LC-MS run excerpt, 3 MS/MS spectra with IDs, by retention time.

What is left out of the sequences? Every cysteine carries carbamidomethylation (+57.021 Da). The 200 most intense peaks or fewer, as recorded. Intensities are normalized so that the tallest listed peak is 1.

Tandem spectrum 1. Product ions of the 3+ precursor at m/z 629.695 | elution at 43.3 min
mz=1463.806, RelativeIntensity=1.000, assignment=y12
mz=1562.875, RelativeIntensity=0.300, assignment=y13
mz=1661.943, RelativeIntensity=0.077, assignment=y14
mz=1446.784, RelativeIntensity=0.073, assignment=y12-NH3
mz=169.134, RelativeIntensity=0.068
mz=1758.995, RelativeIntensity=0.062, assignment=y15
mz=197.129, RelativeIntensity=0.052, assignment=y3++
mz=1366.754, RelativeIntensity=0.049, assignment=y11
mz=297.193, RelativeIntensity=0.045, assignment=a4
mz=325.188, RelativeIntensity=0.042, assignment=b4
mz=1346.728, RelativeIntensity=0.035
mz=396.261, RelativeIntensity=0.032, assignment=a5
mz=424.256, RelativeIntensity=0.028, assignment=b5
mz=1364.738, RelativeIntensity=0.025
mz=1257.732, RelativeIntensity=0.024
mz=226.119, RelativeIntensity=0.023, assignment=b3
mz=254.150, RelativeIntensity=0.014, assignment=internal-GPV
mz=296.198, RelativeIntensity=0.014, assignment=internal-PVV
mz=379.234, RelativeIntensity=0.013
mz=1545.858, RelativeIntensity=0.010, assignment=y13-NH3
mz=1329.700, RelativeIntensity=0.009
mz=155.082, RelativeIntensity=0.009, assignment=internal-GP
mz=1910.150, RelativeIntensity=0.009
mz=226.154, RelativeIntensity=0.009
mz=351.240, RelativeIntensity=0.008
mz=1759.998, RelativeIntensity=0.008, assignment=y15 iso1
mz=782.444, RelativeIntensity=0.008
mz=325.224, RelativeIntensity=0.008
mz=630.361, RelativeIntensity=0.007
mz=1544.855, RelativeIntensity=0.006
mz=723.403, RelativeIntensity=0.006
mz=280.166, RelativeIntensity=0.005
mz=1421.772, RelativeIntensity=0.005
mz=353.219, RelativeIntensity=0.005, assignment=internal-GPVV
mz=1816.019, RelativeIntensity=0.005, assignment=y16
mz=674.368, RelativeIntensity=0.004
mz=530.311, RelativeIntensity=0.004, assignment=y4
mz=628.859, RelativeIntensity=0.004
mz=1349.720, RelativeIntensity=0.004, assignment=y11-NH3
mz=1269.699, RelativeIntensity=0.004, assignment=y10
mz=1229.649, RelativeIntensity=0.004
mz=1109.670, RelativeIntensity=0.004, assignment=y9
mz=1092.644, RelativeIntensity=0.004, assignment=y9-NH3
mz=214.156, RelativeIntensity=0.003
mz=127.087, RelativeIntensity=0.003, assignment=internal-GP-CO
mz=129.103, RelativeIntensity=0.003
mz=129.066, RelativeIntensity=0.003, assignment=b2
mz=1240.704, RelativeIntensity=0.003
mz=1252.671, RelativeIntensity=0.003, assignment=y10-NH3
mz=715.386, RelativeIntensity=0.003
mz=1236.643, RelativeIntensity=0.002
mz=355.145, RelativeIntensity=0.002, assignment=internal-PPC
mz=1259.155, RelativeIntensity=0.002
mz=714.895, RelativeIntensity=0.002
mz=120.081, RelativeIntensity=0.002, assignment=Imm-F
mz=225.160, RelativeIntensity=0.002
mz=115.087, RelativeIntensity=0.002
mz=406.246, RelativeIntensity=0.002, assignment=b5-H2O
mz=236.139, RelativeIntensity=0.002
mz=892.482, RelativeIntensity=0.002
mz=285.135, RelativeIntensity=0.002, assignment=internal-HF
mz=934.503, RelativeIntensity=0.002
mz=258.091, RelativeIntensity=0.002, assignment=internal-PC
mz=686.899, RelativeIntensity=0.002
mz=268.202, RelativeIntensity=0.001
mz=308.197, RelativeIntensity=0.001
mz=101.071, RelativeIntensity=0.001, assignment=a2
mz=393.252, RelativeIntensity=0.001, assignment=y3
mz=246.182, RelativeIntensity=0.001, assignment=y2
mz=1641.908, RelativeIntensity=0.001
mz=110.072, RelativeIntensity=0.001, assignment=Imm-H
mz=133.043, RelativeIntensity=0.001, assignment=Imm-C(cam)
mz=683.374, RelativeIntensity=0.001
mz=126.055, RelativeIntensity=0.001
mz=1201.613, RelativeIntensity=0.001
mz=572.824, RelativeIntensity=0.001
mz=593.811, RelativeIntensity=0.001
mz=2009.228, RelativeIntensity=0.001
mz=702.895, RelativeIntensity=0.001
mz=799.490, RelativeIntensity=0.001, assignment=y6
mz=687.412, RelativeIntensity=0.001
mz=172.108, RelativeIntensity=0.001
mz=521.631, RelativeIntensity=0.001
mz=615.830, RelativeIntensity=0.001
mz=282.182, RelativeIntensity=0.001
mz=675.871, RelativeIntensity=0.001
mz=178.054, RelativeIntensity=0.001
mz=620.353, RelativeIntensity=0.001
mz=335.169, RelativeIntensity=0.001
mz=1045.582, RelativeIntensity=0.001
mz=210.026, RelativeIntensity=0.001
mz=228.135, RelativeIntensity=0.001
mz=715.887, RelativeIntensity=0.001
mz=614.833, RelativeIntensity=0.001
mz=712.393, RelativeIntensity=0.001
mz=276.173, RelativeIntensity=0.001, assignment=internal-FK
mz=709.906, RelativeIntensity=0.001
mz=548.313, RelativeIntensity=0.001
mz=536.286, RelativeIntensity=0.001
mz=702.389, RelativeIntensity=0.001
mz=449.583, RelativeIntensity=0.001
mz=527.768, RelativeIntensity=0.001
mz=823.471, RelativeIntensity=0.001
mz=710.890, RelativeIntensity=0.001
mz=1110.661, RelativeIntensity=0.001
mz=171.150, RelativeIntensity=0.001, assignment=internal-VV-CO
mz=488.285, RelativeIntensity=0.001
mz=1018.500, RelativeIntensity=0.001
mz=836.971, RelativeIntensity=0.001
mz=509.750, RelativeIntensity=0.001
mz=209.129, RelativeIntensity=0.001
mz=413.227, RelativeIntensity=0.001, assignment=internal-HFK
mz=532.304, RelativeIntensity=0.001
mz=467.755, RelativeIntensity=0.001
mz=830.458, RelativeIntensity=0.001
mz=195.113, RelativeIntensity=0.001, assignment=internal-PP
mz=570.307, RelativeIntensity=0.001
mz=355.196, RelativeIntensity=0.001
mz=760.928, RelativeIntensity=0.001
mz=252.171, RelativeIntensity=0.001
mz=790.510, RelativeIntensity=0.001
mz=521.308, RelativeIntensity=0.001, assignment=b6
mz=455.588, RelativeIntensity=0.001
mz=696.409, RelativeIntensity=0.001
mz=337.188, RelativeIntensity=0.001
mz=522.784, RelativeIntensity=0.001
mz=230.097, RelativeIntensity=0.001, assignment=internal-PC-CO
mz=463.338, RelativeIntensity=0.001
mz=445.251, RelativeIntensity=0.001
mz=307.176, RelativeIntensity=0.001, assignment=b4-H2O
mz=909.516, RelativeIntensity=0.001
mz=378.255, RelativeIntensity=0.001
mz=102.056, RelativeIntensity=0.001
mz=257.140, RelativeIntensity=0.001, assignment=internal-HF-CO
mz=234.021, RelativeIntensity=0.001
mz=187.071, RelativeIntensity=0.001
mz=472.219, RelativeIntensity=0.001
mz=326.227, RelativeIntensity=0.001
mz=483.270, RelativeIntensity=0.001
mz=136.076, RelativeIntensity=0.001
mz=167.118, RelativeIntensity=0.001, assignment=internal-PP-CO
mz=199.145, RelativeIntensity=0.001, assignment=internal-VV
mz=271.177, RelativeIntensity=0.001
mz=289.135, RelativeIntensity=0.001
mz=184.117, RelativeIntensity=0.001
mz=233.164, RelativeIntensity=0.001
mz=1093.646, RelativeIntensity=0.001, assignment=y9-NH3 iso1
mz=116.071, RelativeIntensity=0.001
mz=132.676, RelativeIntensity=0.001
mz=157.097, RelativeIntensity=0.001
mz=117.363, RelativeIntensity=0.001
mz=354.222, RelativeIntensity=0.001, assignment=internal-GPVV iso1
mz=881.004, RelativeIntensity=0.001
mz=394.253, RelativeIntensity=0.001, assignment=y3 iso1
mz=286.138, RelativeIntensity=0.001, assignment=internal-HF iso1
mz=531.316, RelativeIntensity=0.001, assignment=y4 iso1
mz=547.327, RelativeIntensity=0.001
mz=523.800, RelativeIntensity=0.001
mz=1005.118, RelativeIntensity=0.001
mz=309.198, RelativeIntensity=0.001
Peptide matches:
  AGPVVPPCPGRIRHFKV (good)

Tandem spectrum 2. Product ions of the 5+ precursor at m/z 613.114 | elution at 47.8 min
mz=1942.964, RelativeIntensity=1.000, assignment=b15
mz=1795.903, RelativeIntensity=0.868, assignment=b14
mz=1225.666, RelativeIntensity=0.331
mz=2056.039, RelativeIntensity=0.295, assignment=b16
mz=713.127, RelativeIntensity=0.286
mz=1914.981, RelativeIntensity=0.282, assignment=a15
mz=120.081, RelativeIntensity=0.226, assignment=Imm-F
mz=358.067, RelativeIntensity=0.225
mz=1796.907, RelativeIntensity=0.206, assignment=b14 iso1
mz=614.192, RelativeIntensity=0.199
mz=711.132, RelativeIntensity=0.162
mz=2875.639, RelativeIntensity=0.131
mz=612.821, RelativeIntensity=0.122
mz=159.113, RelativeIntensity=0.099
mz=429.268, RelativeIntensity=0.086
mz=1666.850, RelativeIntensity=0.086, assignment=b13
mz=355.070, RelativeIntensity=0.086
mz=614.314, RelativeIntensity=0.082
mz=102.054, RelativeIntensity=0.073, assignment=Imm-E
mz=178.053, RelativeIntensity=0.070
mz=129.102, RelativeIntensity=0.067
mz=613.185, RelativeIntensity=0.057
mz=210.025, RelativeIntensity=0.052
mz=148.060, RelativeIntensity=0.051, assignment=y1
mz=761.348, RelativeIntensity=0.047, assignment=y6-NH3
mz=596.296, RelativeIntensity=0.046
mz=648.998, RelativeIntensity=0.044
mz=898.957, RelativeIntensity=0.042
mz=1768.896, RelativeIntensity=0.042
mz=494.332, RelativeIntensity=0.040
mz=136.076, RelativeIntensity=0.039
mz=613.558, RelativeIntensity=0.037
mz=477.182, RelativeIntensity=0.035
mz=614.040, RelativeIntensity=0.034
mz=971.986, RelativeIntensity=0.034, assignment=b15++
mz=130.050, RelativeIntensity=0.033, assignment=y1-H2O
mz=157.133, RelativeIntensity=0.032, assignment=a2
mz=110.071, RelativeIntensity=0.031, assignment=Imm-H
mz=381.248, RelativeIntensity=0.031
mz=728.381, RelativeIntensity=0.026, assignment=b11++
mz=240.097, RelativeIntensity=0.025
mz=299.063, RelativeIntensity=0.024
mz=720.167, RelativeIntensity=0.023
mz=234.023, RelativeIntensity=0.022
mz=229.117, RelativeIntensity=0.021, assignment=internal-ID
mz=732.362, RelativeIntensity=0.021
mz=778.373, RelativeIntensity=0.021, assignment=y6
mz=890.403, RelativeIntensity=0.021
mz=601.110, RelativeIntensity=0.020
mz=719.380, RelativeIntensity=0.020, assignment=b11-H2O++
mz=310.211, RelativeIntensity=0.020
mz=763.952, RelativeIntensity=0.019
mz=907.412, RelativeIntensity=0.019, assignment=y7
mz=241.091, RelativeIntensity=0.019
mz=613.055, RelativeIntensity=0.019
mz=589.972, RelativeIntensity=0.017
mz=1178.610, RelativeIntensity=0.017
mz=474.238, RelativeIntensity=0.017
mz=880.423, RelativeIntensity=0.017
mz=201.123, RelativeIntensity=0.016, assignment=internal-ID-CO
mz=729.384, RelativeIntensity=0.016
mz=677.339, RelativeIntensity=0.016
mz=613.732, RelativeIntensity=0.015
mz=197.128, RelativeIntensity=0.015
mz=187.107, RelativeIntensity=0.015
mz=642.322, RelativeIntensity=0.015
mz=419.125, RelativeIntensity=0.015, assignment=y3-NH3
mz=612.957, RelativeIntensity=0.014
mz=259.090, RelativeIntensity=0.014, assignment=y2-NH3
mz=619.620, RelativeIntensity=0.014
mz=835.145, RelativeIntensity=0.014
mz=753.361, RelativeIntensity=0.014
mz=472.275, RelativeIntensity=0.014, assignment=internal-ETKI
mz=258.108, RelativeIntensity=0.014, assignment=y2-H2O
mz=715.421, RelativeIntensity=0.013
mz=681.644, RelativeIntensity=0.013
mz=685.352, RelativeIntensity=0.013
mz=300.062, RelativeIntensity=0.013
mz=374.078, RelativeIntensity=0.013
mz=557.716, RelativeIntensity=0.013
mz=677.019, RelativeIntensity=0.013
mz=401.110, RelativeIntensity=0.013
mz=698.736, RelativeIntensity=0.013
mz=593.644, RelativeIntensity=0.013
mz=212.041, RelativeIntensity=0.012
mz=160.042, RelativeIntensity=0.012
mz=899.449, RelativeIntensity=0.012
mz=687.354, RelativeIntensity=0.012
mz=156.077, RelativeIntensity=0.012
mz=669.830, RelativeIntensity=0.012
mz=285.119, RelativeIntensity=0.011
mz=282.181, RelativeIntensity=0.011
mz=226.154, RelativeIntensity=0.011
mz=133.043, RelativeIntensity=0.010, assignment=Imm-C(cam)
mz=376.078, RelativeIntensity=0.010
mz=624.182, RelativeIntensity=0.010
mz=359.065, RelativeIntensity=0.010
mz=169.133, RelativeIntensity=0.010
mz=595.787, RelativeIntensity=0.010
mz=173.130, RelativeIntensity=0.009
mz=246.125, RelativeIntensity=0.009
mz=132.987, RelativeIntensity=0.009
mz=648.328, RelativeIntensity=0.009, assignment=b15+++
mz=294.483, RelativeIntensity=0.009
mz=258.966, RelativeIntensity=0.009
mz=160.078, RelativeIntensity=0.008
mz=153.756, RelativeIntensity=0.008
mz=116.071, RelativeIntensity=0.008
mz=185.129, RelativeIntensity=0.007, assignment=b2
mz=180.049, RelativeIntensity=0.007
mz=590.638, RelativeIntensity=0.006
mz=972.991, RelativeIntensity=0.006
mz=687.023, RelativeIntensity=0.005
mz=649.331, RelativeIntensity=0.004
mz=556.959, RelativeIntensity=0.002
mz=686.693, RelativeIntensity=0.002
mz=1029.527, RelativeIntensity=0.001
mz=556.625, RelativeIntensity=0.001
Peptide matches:
  AIDKCWKIRHFPNEFIVETKICQE (good)

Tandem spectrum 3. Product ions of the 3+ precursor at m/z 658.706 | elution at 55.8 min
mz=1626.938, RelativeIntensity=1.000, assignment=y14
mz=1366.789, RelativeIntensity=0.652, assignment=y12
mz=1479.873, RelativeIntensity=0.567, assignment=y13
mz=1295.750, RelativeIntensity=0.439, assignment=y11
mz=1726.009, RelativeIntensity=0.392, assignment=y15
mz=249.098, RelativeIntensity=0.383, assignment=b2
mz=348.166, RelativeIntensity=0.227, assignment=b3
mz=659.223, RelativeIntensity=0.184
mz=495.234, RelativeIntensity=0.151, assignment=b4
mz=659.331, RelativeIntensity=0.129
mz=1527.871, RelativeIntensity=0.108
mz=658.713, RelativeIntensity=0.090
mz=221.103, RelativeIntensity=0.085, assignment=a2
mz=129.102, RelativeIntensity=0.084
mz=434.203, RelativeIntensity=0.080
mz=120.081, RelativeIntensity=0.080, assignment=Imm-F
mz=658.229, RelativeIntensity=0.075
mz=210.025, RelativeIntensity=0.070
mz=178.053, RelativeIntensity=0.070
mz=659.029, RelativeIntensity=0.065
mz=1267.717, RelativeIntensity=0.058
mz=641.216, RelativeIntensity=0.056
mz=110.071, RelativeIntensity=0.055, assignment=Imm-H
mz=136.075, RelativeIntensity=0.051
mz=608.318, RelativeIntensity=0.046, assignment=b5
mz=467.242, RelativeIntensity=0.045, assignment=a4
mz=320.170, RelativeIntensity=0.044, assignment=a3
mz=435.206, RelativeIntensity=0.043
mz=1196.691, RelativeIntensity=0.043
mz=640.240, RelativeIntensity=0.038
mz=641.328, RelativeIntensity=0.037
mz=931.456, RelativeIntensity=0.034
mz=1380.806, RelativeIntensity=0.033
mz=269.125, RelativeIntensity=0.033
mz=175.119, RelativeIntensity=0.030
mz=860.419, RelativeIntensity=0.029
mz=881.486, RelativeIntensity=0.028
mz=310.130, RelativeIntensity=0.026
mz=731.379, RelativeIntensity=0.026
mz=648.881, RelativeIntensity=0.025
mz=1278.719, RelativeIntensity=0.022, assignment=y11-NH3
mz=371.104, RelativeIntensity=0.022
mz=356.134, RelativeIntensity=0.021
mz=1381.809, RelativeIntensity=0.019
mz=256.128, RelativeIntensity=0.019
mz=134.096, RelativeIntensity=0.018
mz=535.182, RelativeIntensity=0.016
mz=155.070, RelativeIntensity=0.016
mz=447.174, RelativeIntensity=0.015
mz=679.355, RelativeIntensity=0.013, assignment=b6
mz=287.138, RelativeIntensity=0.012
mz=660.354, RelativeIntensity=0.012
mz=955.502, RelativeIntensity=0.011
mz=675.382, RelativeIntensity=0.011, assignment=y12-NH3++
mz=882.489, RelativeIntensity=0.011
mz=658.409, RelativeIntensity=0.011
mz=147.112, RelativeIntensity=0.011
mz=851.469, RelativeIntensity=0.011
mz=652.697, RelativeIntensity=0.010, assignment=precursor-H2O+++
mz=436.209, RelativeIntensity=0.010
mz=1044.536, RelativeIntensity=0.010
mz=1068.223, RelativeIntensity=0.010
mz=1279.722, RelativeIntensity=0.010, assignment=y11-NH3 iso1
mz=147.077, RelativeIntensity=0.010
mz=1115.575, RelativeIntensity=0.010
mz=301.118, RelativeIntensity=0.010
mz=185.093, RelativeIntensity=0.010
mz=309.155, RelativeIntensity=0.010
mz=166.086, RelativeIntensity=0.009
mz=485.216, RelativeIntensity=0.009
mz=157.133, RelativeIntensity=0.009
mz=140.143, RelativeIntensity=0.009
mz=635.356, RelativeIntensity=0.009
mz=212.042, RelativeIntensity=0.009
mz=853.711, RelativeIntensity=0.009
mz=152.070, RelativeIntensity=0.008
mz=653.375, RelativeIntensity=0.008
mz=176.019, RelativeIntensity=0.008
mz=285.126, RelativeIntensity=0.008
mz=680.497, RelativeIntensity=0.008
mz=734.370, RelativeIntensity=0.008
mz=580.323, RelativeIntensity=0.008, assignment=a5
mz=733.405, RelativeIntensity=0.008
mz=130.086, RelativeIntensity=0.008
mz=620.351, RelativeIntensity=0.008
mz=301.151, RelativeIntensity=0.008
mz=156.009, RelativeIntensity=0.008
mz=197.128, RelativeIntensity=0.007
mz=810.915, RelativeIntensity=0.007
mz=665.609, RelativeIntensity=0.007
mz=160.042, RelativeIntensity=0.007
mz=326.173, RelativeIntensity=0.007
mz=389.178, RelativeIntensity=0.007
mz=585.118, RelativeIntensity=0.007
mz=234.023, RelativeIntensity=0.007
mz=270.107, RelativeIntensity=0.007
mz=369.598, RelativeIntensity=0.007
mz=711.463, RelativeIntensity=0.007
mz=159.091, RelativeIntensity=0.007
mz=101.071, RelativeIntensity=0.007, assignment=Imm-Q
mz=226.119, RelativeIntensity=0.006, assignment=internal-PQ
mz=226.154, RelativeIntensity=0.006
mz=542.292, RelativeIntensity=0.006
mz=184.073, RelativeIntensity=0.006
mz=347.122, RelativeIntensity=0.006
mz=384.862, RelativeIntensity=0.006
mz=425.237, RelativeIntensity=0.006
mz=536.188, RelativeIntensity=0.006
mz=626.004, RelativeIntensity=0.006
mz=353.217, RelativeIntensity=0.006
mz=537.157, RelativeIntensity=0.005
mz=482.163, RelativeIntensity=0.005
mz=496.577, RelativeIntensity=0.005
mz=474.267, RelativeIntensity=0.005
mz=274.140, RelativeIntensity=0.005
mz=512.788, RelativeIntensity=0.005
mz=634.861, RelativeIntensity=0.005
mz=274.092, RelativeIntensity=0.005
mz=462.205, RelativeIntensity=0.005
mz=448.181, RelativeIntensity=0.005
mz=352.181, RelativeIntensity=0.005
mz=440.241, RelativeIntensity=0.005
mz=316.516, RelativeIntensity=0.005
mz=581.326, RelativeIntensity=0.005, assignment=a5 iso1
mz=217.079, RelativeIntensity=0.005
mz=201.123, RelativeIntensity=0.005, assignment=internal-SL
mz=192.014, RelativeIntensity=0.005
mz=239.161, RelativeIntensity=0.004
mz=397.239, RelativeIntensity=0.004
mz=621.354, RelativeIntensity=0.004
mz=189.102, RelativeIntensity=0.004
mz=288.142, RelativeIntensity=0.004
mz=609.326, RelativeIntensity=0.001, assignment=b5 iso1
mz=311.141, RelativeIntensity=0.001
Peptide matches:
  (-17.03)-QHVFLAPQQARSLLQRV (good)

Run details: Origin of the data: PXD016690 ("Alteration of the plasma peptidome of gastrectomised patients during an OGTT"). Origin (species): Homo sapiens. The study asks how gastric surgery changes the plasma gut hormone response to an oral glucose tolerance test. Plasma from gastrectomised and control individuals was profiled by peptidomics to monitor insulin and incretin peptides together. Plasma (50 µL) precipitated with 80% acetonitrile (with bovine insulin internal standard), supernatant dried under nitrogen, Oasis HLB PRiME SPE cleanup, reconstituted in 0.1% formic acid; LC-MS on Q Exactive Plus. The samples were not digested with a protease.